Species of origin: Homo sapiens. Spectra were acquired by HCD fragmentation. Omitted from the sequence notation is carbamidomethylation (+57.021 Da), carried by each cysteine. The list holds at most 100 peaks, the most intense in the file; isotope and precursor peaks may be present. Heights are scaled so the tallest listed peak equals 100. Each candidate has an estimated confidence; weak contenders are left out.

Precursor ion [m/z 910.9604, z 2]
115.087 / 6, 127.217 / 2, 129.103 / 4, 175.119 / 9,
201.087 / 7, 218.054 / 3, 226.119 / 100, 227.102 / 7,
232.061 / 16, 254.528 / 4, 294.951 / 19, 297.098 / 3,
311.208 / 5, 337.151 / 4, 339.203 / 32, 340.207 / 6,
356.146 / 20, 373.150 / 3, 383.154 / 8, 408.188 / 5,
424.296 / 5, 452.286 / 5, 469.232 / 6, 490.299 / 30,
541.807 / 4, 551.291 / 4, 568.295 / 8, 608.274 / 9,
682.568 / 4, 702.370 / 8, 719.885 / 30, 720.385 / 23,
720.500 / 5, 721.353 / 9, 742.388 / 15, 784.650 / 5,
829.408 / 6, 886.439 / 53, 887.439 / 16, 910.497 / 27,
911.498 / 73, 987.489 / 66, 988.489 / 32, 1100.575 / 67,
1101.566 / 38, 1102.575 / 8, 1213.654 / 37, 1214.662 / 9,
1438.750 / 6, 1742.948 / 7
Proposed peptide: [-17.0265]-QAAEPQIITGSHDTTIR, probability 0.99
Chemical formula: C77H125N23O28 | Precursor mass error: -0.1 ppm | Species: Homo sapiens | Order not shown by the fragments: Q1-E4, P5-Q6, H12-D13, T14-I16
Fragment matches:
y1	175.119
internal AE	201.087
a3	226.119
internal EP	227.102
internal PQI	339.203
internal PQI iso1	340.207
b4	383.154
internal PQII	452.286
y4	490.299
b6	608.274
y13^2	719.885
y13^2 iso1	720.385
b7	721.353
y6	742.388
y7	829.408
y8	886.439
y8 iso1	887.439
y9	987.489
y9 iso1	988.489
y10	1100.575
y11	1213.654
y11 iso1	1214.662
y13	1438.750